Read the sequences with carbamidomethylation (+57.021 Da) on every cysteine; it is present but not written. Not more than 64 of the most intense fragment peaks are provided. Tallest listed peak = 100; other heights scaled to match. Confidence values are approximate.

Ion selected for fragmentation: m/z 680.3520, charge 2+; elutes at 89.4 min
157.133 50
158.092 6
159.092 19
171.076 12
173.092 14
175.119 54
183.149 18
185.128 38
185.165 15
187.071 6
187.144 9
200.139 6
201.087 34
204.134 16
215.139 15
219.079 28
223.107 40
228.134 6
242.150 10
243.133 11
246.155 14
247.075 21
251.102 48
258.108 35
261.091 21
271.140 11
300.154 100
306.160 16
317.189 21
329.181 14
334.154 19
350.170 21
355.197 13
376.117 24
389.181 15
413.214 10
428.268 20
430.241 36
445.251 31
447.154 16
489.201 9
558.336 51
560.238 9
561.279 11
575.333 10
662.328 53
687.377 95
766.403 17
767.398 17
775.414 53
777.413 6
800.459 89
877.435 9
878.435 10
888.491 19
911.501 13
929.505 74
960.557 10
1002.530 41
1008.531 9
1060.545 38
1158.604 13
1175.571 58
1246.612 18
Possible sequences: {"LADMEIELQAAR": "99%"}
Calculated mass: 1358.6864 Da | Error: +2.2 ppm | Intensity explained: 56% | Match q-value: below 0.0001 | Protein match: Acyl-CoA dehydrogenase (SPO2211, Q5LRB8) | Precursor neutral mass: 1358.689 Da | Order not shown by the fragments: none
Peak identities: b3 at 300.154, y6 at 687.377, y7 at 800.459, y8 at 929.505, y10 at 1175.571, y1 at 175.119, y5 at 558.336, a2 at 157.133, y9 at 1060.545, b2 at 185.128, y4 at 445.251, internal-DM-CO at 219.079, internal-DME at 376.117, y3 at 317.189, internal-ME at 261.091, internal-DM at 247.075, y11 at 1246.612, internal-ADME at 447.154, internal-EI-CO at 215.139, y2 at 246.155, y8-H2O at 911.501, internal-QAA at 271.140, internal-EI at 243.133, internal-LQ at 242.150, b5 at 560.238, internal-DMEI at 489.201, y1-NH3 at 158.092, internal-AD at 187.071

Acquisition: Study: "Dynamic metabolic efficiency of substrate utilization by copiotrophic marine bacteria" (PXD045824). Species in the dataset: Alteromonas macleodii and Ruegeria pomeroyi DSS-3. Sample conditions: strain: DSS-3; material: cells; medium: acetate. The protease here was trypsin. Recorded on Orbitrap Fusion.